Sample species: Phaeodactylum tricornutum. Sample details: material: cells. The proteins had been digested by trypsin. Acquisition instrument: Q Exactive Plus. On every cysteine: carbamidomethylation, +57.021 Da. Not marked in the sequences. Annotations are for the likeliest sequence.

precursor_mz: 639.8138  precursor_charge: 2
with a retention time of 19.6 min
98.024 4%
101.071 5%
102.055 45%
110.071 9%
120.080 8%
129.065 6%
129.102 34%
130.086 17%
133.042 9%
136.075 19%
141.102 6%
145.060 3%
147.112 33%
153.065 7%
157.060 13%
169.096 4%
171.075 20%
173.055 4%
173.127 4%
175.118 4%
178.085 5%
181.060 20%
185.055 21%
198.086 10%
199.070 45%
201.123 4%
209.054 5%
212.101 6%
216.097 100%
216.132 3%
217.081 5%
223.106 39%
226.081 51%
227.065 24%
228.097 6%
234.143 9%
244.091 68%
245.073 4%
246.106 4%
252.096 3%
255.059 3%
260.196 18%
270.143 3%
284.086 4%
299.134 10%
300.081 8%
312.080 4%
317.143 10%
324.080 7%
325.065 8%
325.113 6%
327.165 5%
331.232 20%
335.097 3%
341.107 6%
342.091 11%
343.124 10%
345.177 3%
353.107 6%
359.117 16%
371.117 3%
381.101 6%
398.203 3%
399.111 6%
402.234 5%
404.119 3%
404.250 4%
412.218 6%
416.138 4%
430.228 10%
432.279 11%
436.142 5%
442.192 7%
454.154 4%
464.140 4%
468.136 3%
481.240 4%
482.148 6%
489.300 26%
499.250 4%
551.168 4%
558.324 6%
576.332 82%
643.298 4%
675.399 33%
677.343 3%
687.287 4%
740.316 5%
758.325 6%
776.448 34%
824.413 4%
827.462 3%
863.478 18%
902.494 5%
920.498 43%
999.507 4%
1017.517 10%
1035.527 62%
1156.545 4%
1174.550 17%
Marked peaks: [(102.055, "immonium E"), (129.102, "y1-18"), (130.086, "y1-17"), (145.060, "GS internal"), (147.112, "y1"), (173.055, "DG internal"), (173.127, "TV-28 internal"), (201.123, "TV internal"), (216.097, "a2"), (217.081, "ED-28 internal"), (226.081, "b2-18"), (227.065, "b2-17"), (228.097, "GST-18 internal"), (244.091, "b2"), (245.073, "ED internal"), (246.106, "GST internal"), (260.196, "y2"), (317.143, "SGTA internal"), (331.232, "y3"), (341.107, "b3-18"), (342.091, "b3-17"), (345.177, "GSTV internal"), (359.117, "b3"), (399.111, "b4-17"), (416.138, "b4"), (432.279, "y4"), (489.300, "y5"), (558.324, "y6-18"), (576.332, "y6"), (675.399, "y7"), (776.448, "y8"), (863.478, "y9"), (902.494, "y10-18"), (920.498, "y10"), (1017.517, "y11-18"), (1035.527, "y11")]
Suggested sequence: NEDGSTVSGTALK
Conf.: confident
Could also be: none
Intensity explained: 63% | Cleavages seen: 11 of 12 | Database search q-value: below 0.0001 | Source protein: Uncharacterized protein (PTTT1_LOCUS39312, A0A8J9TIT4) | Protein positions: 61-73 | Protein's organism: Phaeodactylum tricornutum